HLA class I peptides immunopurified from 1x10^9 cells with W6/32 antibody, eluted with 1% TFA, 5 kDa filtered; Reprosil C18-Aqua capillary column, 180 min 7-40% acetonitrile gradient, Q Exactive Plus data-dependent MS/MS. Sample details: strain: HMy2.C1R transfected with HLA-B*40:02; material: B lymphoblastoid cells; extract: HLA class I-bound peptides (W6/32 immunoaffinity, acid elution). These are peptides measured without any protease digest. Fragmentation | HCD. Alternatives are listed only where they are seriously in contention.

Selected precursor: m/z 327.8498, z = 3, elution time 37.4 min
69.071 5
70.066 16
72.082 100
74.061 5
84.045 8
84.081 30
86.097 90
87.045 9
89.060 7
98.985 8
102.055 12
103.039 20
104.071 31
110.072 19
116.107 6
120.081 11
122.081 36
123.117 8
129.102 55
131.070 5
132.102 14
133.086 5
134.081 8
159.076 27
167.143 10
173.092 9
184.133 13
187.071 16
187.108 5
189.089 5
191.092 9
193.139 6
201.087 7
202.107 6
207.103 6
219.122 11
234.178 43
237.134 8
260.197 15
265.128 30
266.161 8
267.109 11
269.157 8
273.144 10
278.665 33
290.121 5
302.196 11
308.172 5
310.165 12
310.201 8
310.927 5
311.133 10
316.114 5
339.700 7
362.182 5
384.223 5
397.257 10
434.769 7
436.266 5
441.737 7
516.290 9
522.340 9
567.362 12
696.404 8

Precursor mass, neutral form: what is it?
Mass (neutral) 980.528 Da, computed as (m/z − 1.00728) × 3.

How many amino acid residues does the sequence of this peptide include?
Its length is 9 residues.

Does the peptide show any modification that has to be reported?
No modification to report.

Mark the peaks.
y1 at 132.102, y2 at 260.197, y3 at 397.257, y5 at 567.362, y6 at 696.404, y7 2+ at 384.223, y8 2+ at 441.737, y6-H2O 2+ at 339.700, a2 at 187.108, internal AVH at 308.172, internal DAE at 316.114, internal AVHK at 436.266, immonium V at 72.082, immonium E-H2O at 84.045, immonium K-NH3 at 84.081, immonium L/I at 86.097, immonium E at 102.055, immonium H at 110.072

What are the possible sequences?
VDAEAVHKL - 99%

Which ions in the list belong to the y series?
y1, y2, y3, y5, y6, y7 and y8.